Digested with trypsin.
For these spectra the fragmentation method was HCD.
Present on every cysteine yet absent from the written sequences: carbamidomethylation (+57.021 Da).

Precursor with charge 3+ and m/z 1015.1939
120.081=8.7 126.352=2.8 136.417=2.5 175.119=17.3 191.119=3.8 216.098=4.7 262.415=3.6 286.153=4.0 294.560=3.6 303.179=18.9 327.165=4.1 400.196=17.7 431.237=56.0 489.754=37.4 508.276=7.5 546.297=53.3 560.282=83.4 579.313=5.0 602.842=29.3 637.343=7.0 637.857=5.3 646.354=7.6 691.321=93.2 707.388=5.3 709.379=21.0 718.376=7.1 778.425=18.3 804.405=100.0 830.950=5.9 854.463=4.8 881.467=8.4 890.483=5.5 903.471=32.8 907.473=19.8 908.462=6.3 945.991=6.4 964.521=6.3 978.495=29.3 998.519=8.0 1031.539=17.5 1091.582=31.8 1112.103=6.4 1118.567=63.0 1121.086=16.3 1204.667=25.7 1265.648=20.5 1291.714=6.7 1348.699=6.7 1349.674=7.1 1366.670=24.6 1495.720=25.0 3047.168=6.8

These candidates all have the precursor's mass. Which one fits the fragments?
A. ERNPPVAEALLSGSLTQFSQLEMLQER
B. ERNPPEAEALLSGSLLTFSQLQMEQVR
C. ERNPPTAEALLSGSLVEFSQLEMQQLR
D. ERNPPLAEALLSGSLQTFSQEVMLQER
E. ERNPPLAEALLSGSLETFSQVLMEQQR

Option E: ERNPPLAEALLSGSLETFSQVLMEQQR. Per candidate, the matched b and y ions number 3 for A, 8 for B, 4 for C, 18 for D and 27 for E.

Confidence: 99%
Ion assignments: 175.119 -> y1 | 303.179 -> y2 | 431.237 -> y3 | 560.282 -> y4 | 691.321 -> y5 | 804.405 -> y6 | 903.471 -> y7 | 1031.539 -> y8 | 1118.567 -> y9 | 1265.648 -> y10 | 1366.670 -> y11 | 1495.720 -> y12 | 286.153 -> b2 | 400.196 -> b3 | 707.388 -> b6 | 778.425 -> b7 | 907.473 -> b8 | 978.495 -> b9 | 489.754 -> b9++ | 1091.582 -> b10 | 546.297 -> b10++ | 1204.667 -> b11 | 602.842 -> b11++ | 1291.714 -> b12 | 646.354 -> b12++ | 1348.699 -> b13 | 718.376 -> b14++ | 1349.674 -> y11-NH3 | 637.343 -> b12-H2O++ | 709.379 -> b14-H2O++ | 881.467 -> b17-NH3++ | 998.519 -> b19-NH3++ | 216.098 -> int SQ | 508.276 -> int PPLAE | 579.313 -> int PPLAEA | 120.081 -> imm(F)